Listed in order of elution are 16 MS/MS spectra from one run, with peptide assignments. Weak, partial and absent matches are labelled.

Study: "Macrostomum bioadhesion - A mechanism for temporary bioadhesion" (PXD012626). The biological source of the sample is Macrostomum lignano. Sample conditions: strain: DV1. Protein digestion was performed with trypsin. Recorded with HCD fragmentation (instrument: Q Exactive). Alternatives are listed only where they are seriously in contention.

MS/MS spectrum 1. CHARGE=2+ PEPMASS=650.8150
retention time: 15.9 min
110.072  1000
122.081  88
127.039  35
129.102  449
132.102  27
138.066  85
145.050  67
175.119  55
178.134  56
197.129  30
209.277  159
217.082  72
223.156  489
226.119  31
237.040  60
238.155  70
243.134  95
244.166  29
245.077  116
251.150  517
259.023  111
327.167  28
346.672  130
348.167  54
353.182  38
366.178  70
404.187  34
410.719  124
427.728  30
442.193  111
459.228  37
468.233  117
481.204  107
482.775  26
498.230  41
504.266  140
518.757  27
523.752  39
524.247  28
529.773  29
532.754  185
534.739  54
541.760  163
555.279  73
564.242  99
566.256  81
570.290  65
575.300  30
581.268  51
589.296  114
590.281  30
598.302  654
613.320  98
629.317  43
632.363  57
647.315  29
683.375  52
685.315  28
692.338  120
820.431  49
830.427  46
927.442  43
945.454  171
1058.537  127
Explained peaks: no ion series assigned
Ranking: unidentified

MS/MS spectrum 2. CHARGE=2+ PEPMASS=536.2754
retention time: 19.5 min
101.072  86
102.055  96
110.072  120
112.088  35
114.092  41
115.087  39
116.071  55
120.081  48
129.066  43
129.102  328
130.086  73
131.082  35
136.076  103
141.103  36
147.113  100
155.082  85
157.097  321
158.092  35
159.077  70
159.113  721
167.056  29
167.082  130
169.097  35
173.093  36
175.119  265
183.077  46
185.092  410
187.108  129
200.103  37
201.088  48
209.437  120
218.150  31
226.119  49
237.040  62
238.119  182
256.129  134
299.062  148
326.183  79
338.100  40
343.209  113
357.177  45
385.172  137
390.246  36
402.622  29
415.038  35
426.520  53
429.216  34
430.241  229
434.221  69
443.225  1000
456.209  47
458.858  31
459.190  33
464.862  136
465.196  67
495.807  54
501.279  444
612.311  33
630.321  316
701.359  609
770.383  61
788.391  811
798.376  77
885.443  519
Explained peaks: {"102.055": "immonium E", "112.088": "immonium R-NH3", "131.082": "internal SA-CO", "157.097": "internal PS-CO", "158.092": "y1-NH3", "159.077": "internal SA", "159.113": "a2", "167.082": "internal PS-H2O", "169.097": "b2-H2O", "173.093": "internal AE-CO", "175.119": "y1", "183.077": "internal AE-H2O", "185.092": "internal PS", "187.108": "b2", "201.088": "internal AE", "238.119": "internal PSA-H2O", "256.129": "internal PSA", "326.183": "y3-NH3", "343.209": "y3", "385.172": "internal PSAE", "430.241": "y4", "434.221": "y9-H2O++", "443.225": "y9++", "456.209": "internal PSAEA", "501.279": "y5", "612.311": "y6-H2O", "630.321": "y6", "701.359": "y7", "770.383": "y8-H2O", "788.391": "y8", "885.443": "y9"}
Ranking:
- SVPSAEASPAR (confidence 99%)

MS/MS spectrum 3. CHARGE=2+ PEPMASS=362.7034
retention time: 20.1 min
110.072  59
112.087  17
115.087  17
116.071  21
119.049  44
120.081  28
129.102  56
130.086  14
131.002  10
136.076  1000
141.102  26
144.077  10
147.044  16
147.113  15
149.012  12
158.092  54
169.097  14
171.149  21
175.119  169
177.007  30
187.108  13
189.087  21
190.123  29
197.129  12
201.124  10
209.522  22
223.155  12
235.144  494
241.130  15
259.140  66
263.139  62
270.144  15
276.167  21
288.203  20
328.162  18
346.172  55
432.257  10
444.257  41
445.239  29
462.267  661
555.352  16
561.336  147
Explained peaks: no ion series assigned
Ranking: unassigned

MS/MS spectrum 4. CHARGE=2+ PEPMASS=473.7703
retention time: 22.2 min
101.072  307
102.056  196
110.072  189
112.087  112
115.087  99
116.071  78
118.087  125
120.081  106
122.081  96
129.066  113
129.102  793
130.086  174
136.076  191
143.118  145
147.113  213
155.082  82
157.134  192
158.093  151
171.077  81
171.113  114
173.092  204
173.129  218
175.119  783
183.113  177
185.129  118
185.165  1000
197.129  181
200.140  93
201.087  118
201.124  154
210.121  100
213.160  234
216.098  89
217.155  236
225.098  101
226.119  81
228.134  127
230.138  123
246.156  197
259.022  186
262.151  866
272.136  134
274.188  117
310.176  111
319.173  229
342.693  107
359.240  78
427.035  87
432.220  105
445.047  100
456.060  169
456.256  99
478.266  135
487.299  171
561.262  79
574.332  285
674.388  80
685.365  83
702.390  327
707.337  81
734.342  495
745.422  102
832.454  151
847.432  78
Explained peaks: {"112.087": "immonium R-NH3", "158.093": "y1-NH3", "173.129": "a2", "175.119": "y1", "183.113": "b2-H2O", "201.124": "b2", "246.156": "y2", "359.240": "y3", "456.256": "y4-NH3", "574.332": "y5"}
Ranking:
- TVTATNIAR (confidence 75%)

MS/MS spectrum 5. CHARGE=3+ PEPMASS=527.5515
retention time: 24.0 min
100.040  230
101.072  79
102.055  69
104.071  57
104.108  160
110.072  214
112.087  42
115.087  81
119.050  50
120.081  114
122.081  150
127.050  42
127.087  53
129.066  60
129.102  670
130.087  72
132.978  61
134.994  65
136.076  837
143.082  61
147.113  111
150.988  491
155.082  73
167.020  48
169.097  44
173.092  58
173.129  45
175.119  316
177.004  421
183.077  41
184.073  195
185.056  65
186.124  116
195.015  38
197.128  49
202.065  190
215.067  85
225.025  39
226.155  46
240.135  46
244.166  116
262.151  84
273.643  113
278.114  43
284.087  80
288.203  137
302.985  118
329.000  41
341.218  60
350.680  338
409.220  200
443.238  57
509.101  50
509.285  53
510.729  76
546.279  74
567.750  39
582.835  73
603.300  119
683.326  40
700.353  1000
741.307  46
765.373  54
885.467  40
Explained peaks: no ion series assigned
Ranking: unidentified

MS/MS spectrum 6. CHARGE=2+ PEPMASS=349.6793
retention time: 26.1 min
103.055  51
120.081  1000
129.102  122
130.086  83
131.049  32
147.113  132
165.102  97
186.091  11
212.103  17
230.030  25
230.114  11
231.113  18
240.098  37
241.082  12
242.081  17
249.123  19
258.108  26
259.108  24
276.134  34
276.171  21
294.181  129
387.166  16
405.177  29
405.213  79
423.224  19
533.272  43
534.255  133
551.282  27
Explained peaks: no ion series assigned
Ranking: unidentified

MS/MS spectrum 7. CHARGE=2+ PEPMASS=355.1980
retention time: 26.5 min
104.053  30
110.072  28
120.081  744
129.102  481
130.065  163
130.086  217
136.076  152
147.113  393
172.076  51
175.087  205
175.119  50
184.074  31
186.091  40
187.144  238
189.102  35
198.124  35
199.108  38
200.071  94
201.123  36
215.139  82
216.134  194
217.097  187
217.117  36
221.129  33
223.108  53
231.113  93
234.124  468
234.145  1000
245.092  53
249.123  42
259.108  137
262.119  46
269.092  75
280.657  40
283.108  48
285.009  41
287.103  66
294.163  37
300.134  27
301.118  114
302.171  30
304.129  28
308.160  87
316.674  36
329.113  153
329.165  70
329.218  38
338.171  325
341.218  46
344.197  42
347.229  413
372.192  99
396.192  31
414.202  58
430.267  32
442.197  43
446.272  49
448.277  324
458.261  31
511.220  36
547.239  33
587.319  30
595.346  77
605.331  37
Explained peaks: {"120.081": "immonium F", "129.102": "y1-H2O", "130.086": "y1-NH3", "147.113": "y1", "234.124": "a3", "262.119": "b3", "302.171": "internal TTV", "329.218": "y3-H2O", "347.229": "y3", "430.267": "y4-H2O", "448.277": "y4", "595.346": "y5"}
Ranking:
- GGFTTVK (confidence 60%)

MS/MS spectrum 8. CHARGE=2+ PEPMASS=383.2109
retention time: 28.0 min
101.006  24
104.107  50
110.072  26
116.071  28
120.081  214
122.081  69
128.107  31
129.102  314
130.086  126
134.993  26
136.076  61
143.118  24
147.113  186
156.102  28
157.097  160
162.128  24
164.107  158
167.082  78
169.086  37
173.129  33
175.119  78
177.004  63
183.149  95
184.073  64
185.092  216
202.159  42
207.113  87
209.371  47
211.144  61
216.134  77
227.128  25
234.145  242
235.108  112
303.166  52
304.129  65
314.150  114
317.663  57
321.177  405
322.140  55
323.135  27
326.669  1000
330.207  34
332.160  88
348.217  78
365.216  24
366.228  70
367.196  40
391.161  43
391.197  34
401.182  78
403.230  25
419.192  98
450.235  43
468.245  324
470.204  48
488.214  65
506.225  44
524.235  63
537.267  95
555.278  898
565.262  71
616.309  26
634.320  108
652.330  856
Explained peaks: {"120.081": "immonium F", "129.102": "y1-H2O", "130.086": "y1-NH3", "147.113": "y1", "157.097": "internal PS-CO", "167.082": "internal PS-H2O", "183.149": "a2", "185.092": "internal PS", "207.113": "internal SF-CO", "211.144": "b2", "216.134": "y2-H2O", "234.145": "y2", "235.108": "internal SF", "303.166": "y3-H2O", "304.129": "internal SFS-H2O", "314.150": "internal PSF-H2O", "317.663": "y6-H2O++", "321.177": "y3", "322.140": "internal SFS", "326.669": "y6++", "332.160": "internal PSF", "419.192": "internal PSFS", "450.235": "y4-H2O", "468.245": "y4", "506.225": "internal PSFSS", "537.267": "y5-H2O", "555.278": "y5", "634.320": "y6-H2O", "652.330": "y6"}
Ranking:
- IPSFSSK (confidence 98%)

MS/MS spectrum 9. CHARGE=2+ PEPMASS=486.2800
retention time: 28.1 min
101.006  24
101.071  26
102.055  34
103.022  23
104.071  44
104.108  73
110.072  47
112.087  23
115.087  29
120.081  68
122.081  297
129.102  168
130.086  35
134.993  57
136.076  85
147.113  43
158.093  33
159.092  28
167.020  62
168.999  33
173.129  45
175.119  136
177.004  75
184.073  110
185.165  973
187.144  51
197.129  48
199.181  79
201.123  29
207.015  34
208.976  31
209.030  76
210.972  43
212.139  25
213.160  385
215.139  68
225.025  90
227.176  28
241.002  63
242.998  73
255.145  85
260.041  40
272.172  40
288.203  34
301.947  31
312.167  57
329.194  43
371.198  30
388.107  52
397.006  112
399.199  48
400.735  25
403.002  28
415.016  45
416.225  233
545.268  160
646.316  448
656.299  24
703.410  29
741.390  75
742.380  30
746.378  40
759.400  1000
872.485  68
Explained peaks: {"102.055": "immonium E", "112.087": "immonium R-NH3", "158.093": "y1-NH3", "175.119": "y1", "185.165": "a2", "187.144": "internal LT-CO", "197.129": "internal LT-H2O", "199.181": "internal IL-CO", "213.160": "b2", "215.139": "internal LT", "227.176": "internal IL", "255.145": "y2-NH3", "272.172": "y2", "312.167": "y3-NH3", "329.194": "y3", "371.198": "y7-H2O++", "399.199": "y4-NH3", "416.225": "y4", "545.268": "y5", "646.316": "y6", "741.390": "y7-H2O", "742.380": "y7-NH3", "759.400": "y7", "872.485": "y8"}
Ranking:
- VILTESGPR (confidence 95%)
- IVLTESGPR (confidence 5%)
More than one peptide fits the precursor and some of the fragments.

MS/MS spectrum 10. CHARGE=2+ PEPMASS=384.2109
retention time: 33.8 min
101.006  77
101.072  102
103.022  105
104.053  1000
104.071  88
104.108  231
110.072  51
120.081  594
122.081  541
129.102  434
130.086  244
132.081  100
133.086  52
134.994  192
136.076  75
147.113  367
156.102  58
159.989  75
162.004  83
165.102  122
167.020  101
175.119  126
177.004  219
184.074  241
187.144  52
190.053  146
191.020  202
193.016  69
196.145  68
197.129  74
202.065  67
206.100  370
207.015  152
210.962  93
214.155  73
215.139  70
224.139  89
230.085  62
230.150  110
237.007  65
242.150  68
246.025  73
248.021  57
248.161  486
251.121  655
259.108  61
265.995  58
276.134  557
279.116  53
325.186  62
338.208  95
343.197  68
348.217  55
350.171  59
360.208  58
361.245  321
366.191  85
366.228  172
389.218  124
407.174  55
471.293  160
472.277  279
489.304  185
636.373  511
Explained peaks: {"104.053": "immonium M", "120.081": "immonium F", "129.102": "y1-H2O", "130.086": "y1-NH3", "147.113": "y1", "187.144": "internal IT-CO", "197.129": "internal IT-H2O", "215.139": "internal IT", "230.150": "y2-H2O", "242.150": "internal GAI", "248.161": "y2", "251.121": "a2", "276.134": "internal FGA", "279.116": "b2", "343.197": "internal GAIT", "361.245": "y3", "389.218": "internal FGAI", "407.174": "b4", "471.293": "y5-H2O", "472.277": "y5-NH3", "489.304": "y5", "636.373": "y6"}
Ranking:
- MFGAITK (confidence 85%)

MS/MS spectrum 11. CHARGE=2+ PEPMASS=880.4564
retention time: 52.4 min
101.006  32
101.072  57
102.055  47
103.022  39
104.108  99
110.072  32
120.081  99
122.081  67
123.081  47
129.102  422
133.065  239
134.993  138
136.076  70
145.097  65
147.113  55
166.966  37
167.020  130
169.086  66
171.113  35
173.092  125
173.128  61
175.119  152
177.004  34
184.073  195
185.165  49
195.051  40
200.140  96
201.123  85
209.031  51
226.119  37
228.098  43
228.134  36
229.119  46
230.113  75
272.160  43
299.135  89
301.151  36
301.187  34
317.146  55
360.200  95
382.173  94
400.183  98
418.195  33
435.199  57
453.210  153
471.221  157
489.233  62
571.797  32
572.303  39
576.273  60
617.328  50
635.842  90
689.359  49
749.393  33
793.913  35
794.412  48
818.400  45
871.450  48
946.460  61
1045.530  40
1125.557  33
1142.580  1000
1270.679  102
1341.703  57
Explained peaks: no ion series assigned
Ranking: no reliable match
Several fragments fit a peptide of similar m/z: TAGSTAKPVQEISEAGGR [z=2] - b2 173.092, y1 175.119, b3 230.113, b4 317.146, y4 360.200, b5 418.195, b6 489.233, y6 576.273, b7 617.328, y7 689.359, y8 818.400, y9 946.460, y10 1045.530, y11 1142.580, y12 1270.679, y13 1341.703

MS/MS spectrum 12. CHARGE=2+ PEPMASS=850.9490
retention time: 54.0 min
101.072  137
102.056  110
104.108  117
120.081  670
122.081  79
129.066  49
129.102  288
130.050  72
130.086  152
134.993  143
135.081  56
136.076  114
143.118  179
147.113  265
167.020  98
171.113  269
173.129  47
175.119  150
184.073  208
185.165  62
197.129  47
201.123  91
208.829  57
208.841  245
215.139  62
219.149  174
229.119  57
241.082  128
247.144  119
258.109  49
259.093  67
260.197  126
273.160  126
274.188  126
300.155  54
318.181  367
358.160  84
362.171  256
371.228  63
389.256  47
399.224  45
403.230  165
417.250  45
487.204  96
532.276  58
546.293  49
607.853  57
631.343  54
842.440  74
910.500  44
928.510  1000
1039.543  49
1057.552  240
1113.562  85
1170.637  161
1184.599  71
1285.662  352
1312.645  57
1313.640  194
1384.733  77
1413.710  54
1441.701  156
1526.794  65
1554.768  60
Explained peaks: no ion series assigned
Ranking: unidentified
Several fragments fit a peptide of similar m/z: AVFVDLEPTVIDEVR [z=2] - b2 171.113, y1 175.119, y2 274.188, b3 318.181, y3 403.230, b4 417.250, b5 532.276, y5 631.343, y8 928.510, y9 1057.552, y10 1170.637, y11 1285.662, y12 1384.733

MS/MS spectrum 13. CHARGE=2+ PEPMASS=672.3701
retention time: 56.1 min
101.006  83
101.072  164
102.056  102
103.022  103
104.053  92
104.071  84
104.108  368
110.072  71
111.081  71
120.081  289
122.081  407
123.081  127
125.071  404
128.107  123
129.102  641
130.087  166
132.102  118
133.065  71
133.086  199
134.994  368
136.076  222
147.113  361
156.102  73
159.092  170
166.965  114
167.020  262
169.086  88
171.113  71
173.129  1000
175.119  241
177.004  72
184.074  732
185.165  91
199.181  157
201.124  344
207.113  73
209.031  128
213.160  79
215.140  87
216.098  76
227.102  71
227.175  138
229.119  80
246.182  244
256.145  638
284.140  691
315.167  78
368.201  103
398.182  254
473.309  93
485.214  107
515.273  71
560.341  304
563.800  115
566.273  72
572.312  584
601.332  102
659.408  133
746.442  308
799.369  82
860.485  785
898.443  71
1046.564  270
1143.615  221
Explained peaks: no ion series assigned
Ranking: not identified

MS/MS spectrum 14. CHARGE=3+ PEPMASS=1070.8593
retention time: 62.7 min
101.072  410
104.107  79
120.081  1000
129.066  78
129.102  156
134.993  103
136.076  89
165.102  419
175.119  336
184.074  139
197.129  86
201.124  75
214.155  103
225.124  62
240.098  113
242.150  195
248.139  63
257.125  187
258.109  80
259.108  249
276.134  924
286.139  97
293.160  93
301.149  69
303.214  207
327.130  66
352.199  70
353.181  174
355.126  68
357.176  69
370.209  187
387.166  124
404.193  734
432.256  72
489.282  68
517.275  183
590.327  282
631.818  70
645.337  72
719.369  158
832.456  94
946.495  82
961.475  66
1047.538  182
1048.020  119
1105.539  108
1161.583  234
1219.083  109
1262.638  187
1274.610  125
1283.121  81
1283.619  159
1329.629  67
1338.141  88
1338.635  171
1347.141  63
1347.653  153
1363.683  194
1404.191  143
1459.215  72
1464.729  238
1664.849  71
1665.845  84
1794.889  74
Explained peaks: no ion series assigned
Ranking: not identified

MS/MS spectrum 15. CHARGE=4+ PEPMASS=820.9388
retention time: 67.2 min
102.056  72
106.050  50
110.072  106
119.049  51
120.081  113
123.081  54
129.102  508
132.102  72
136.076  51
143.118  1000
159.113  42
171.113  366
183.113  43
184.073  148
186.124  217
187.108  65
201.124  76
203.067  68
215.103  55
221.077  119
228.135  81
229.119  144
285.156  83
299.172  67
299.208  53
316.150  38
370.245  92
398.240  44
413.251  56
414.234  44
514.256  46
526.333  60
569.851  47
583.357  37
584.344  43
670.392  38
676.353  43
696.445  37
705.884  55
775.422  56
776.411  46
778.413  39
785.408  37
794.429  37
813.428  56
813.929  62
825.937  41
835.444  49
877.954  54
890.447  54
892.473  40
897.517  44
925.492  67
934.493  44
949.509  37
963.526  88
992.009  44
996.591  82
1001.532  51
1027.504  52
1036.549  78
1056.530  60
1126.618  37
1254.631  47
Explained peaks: no ion series assigned
Ranking: not identified

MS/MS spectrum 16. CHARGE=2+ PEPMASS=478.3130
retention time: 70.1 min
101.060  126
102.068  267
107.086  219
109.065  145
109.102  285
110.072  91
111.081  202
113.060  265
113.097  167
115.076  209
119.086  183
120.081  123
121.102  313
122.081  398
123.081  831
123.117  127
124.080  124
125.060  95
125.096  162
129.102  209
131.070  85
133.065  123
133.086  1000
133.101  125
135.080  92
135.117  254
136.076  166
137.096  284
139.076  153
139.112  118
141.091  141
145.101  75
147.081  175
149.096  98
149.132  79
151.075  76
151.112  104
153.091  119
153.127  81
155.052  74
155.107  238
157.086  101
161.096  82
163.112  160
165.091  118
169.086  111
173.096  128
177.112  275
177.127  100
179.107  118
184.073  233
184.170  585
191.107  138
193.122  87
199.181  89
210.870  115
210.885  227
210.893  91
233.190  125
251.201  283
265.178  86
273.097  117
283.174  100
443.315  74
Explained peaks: no ion series assigned
Ranking: unidentified